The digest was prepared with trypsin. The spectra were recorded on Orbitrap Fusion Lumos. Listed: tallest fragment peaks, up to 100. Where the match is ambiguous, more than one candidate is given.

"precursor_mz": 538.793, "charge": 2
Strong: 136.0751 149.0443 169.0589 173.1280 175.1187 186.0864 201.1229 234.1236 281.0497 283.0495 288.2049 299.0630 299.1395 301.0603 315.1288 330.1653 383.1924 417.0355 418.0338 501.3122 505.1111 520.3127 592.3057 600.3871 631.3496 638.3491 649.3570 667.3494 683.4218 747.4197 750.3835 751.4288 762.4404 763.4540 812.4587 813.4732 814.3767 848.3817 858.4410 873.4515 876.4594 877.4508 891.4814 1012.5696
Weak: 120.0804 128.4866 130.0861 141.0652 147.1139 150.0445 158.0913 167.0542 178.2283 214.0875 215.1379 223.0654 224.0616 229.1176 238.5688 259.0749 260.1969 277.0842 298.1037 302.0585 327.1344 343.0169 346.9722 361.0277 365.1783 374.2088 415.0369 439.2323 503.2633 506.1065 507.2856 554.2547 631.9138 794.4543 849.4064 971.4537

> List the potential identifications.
{"SLEM[+15.9949]VNVLR": 0.99}

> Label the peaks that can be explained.
y1-NH3 (158.0913), a2 (173.1280), y1 (175.1187), b2 (201.1229), y2 (288.2049), b3 (330.1653), y6^2+ (374.2088), y4 (501.3122), y5 (600.3871), y6-CH4SO (683.4218), y6 (747.4197), y7-CH4SO (812.4587), y7-H2O (858.4410), y7 (876.4594)

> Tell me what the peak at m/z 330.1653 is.
The peak at m/z 330.1653 is assigned to b3, which represents the first 3 residues (SLE), charge 1+.